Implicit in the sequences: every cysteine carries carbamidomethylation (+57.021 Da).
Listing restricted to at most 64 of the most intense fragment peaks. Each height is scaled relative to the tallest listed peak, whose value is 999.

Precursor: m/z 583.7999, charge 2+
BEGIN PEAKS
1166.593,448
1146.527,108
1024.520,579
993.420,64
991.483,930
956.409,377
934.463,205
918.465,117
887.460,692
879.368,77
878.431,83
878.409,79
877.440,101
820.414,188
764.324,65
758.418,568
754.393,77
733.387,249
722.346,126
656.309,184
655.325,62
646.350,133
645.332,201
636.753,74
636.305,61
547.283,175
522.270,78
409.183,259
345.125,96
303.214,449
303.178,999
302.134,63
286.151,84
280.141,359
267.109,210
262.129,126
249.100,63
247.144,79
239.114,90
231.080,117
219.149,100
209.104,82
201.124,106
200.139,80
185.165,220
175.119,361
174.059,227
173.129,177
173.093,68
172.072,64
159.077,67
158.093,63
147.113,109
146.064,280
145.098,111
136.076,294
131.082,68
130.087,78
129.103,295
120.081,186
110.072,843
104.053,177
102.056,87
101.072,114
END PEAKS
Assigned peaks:
y(2): 303.178
imm(H): 110.072
y(7): 887.460
y(8): 1024.520
y(6): 758.418
precursor: 1166.593
y(1): 175.119
b(3): 280.141
b(4): 409.183
y(5): 645.332
b(3)-H2O: 262.129
imm(Q): 101.072
imm(E): 102.056
y(2)-NH3: 286.151
b(5): 522.270
y(1)-NH3: 158.093
b(6): 636.305
Assignment: AAHELNIDQR
How sure: 99%
Monoisotopic mass: 1165.5840 Da | Mass error: +1.1 ppm | Intensity explained: 44% | Backbone bonds with an ion: 7 of 9 | Protein's organism: Trypanosoma brucei

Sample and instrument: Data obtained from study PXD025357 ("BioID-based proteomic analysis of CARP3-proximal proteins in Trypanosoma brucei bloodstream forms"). Sample species: Trypanosoma brucei. The study asks which proteins lie close to the flagellar tip protein CARP3, which is needed for social motility and tsetse fly salivary gland colonization in Trypanosoma brucei. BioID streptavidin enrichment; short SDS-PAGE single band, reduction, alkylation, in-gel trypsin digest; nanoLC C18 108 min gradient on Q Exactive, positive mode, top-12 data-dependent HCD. Sample conditions: material: cells; time: bloodstream form. The protein sample was treated with trypsin for digestion. MS used: Q Exactive. Where isotope peaks gave a fragment's charge, it was converted to its singly charged m/z.